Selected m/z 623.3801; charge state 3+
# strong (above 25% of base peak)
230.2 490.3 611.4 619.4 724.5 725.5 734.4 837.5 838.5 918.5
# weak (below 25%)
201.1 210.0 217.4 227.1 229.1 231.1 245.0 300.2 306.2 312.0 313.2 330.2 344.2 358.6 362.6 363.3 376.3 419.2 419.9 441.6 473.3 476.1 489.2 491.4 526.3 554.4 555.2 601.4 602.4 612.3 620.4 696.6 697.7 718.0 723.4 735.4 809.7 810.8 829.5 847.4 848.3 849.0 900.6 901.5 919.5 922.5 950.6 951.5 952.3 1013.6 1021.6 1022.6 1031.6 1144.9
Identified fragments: 306.2 = b4(2+); 344.2 = b1; 362.6 = b5(2+); 376.3 = y1; 419.2 = b6(2+); 473.3 = y2-17; 490.3 = y2; 491.4 = y2+i; 526.3 = a3; 554.4 = b3; 601.4 = y3-18; 611.4 = b4; 612.3 = b4+i; 619.4 = y3; 620.4 = y3+i; 724.5 = b5; 725.5 = b5+i; 734.4 = y4; 735.4 = y4+i; 829.5 = y5-18; 837.5 = b6; 838.5 = b6+i; 847.4 = y5; 848.3 = y5+i; 901.5 = y6-17; 918.5 = y6; 919.5 = y6+i; 950.6 = b7; 951.5 = b7+i; 1021.6 = b8; 1022.6 = b8+i; 1031.6 = y7
Shortlist:
- [TMT6plex]-NPLGLLIALDENK[TMT6plex] 0.99
Theoretical neutral mass: 1867.1184 Da
Mass error: +0.0 ppm
Intensity explained: 82%
Source protein: Sucrase-isomaltase, intestinal (Mgam, A0A571BF69)
Residues: 2601-2613

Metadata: Sample: Mus musculus. The peptides come from proteins digested with trypsin. Instrument of acquisition: Orbitrap Eclipse. Fragments were measured at unit resolution, so match them within 0.5 m/z.